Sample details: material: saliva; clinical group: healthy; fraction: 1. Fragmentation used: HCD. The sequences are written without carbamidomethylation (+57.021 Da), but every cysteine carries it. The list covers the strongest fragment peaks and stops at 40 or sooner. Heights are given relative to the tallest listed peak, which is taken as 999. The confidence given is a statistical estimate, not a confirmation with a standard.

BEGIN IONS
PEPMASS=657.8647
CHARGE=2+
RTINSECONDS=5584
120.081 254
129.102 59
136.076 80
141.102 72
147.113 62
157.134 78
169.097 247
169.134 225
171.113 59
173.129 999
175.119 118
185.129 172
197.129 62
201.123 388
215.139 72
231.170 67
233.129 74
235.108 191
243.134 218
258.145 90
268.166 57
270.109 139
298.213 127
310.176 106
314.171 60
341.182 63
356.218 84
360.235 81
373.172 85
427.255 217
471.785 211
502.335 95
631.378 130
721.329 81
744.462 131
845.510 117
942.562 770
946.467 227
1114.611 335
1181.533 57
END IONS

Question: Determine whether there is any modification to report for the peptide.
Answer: No, none.

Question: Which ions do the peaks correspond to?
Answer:
  175.119 y1
  502.335 y4
  631.378 y5
  744.462 y6
  845.510 y7
  942.562 y8
  471.785 y8++
  1114.611 y10
  201.123 b2
  258.145 b3
  373.172 b4
  173.129 a2
  171.113 LG internal
  197.129 TL-H2O internal
  215.139 TL internal
  243.134 LE internal
  270.109 GDP internal

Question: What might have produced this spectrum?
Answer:
1. SLGDPTLETLLR 99%

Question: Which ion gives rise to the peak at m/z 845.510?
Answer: Identity of m/z 845.510: y7 - the last 7 residues (TLETLLR), charge 1+.